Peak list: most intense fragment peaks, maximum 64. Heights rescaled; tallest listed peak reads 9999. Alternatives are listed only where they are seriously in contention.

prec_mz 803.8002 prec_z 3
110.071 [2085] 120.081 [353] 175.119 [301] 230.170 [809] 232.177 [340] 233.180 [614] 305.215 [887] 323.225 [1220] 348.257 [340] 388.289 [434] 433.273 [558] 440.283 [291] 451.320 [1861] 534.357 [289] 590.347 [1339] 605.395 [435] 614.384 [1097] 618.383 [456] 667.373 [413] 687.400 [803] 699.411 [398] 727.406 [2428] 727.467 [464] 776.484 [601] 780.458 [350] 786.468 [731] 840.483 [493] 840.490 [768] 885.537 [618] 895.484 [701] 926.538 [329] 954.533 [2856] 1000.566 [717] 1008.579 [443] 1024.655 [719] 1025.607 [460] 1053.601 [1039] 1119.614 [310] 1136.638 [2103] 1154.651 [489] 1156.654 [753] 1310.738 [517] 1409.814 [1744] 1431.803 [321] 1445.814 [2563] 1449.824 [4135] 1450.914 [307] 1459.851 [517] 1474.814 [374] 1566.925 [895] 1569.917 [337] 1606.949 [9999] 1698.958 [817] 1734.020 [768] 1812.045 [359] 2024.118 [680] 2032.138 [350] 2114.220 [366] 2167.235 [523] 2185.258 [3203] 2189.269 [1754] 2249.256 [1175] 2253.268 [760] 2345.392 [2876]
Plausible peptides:
* (+304.21)-QAYIDK(+304.21)LEELM(+15.99)K(+304.21) (highly likely)
Error: -0.8 ppm; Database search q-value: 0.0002; From protein: Heat shock protein 105 kDa (Hsph1, Q66HA8); Residues: 687-698; Protein's organism: Rattus norvegicus
Fragment ions: 305.215 (tag ion), 433.273 (b1), 451.320 (y1), 534.357 (y2-CH4SO), 667.373 (b3), 776.484 (y4-CH4SO), 780.458 (b4), 840.483 (y4), 895.484 (b5), 1450.914 (y7-CH4SO), 1569.917 (b8), 1698.958 (b9), 1812.045 (b10)

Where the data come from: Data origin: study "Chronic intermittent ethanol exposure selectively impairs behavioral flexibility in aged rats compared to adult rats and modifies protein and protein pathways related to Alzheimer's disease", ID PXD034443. Species sampled: Rattus norvegicus. Experimental condition: material: hippocampus; time: aged (70 weeks old at start); tmt mix: ethanol gavage and water gavage rats; fraction: 10. The protease here was trypsin. MS instrument: Q Exactive HF.